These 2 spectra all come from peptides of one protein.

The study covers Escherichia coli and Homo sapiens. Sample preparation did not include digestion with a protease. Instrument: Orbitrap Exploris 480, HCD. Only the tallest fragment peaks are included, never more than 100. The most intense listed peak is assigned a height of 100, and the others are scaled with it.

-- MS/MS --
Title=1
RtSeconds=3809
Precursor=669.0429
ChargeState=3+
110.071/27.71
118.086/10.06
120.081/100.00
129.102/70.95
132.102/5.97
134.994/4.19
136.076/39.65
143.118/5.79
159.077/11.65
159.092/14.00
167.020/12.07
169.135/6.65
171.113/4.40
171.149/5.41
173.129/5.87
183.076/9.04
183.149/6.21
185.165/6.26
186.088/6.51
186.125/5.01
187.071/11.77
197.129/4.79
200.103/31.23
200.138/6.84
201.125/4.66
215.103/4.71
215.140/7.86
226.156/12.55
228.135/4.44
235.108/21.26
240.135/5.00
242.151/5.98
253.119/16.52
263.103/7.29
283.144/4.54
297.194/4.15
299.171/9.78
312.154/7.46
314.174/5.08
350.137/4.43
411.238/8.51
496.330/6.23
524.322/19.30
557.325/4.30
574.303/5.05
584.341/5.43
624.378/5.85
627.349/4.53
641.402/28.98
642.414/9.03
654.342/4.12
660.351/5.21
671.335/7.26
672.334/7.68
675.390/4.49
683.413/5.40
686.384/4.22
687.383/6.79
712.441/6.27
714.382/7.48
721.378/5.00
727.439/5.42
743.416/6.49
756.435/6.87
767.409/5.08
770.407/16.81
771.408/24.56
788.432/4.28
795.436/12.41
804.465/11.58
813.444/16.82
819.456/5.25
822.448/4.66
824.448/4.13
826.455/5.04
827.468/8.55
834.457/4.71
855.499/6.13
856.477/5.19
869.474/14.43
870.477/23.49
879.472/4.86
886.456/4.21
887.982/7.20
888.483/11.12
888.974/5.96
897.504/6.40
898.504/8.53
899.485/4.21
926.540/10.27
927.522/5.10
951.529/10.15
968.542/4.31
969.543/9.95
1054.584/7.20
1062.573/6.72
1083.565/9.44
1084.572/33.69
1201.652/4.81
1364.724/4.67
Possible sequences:
- AQVAKESVLQFYPKANIV, 0.99
Marked peaks:
  120.081 imm(F)
  136.076 imm(Y)
  200.103 b2
  641.402 y6
  524.322 int(PKANI)
  813.444 b8
  795.436 b14^2
  804.465 y7
  888.483 b16^2 M+1
  926.540 b9
  951.529 y8
  118.086 y1
  299.171 b3
  183.076 b2-17
  411.238 int(PKAN)
  714.382 b7
  887.982 b16^2
  1054.584 b10
  1062.573 y9-17
  624.378 y6-17
  314.174 b6^2
  879.472 b16-17^2
  1201.652 b11
  1364.724 b12
  822.448 b15-17^2
  627.349 b6
  686.384 a7
  297.194 int(PKA)

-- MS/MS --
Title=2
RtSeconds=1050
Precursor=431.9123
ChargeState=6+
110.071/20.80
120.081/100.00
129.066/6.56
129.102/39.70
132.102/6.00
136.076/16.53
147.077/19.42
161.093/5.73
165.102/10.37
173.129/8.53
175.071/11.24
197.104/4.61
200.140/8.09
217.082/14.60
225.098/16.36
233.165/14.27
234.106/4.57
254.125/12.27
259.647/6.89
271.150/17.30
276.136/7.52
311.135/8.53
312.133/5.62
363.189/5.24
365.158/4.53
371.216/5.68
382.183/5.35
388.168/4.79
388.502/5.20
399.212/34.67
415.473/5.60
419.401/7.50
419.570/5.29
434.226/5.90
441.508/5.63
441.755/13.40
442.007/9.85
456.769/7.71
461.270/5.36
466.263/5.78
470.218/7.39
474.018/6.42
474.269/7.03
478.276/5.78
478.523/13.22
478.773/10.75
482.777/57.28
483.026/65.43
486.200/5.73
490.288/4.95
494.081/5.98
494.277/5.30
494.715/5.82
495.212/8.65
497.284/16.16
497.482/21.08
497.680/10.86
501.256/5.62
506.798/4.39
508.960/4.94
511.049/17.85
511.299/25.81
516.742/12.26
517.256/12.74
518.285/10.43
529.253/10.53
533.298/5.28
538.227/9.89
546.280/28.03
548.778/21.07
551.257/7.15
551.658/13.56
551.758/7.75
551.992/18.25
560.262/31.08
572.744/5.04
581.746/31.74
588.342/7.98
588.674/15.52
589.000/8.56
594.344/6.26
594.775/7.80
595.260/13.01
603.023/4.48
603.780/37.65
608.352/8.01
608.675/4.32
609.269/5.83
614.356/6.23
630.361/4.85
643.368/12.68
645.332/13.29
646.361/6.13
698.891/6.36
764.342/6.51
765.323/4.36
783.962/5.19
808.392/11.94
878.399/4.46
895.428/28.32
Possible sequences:
- NRQFLFQKKHVGRSKAQVAKES, 0.99
Marked peaks:
  120.081 imm(F)
  399.212 b3
  546.280 b4
  110.071 imm(H)
  551.992 y15^3 M+1
  271.150 b2
  217.082 y2-18
  551.658 y15^3
  643.368 y17^3
  254.125 b2-17
  529.253 b4-17
  518.285 a4
  474.269 y9^2
  698.891 y13^2
  594.344 y16^3
  434.226 y4
  466.263 y13^3
  371.216 a3
  382.183 b3-17
  533.298 y5
  363.189 y3
  508.960 y14^3
  630.361 y12^2

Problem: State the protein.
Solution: SUMO-activating enzyme subunit 2 (UBA2, Q9UBT2, Homo sapiens).

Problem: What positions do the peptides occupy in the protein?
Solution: NRQFLFQKKHVGRSKAQVAKES (58-79), AQVAKESVLQFYPKANIV (73-90).

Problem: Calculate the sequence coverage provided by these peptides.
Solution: In residues: 33 of 640, or 5%.